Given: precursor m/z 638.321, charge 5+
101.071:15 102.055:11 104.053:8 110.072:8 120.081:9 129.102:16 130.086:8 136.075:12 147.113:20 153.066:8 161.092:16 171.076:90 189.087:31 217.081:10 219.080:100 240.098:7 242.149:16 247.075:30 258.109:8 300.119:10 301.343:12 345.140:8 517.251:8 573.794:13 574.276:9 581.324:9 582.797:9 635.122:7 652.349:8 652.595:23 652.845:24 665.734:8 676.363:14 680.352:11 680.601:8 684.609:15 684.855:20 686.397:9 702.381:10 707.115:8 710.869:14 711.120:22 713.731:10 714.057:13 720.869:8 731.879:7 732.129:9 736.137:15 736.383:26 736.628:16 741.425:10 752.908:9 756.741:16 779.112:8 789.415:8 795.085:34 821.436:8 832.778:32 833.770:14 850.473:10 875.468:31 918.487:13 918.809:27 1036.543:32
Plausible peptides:
  DMTSEQLDEILRDHTEIVFARTSPQQK | 90%
Mods: none; Chemical formula: C135H219N39O48S; Calculated mass: 3186.5615 Da; Matched intensity: 38%; Bonds covered: 12 of 26; Species: Mus musculus; Precursor neutral mass: 3186.569 Da
Interpreted peaks: imm. Q = 101.07 | imm. E = 102.06 | imm. M = 104.05 | imm. H = 110.07 | imm. F = 120.08 | y(1)-H2O = 129.10 | y(1)-NH3 = 130.09 | y(1) = 147.11 | a(2) = 219.08 | b(2) = 247.08 | internal SEQ = 345.14 | y(10)^2 = 581.32 | y(12)^2 = 702.38 | y(18)^3 = 713.73 | y(13)^2 = 752.91 | y(19)^3 = 756.74 | y(20)^3 = 795.09 | y(14)^2 = 821.44 | y(21)^3 = 832.78 | y(22)^3 = 875.47 | y(23)^3 = 918.49

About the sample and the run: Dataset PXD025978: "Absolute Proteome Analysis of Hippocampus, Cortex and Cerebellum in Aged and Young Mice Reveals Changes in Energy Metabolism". Taxon: Mus musculus. Label-free total protein approach proteomics comparing young (1 month) and aged (22 month) mouse brains. Hippocampus, frontal cortex and cerebellum from five animals per age group were analysed to assess age-related changes in energy metabolism and neurotransmission proteins. Recorded for this sample: strain: C57BL/10J; extract: SDS lysate, MED FASP LysC and trypsin digest. Digest: trypsin. The spectra come from Q Exactive HF, and fragmentation was by HCD.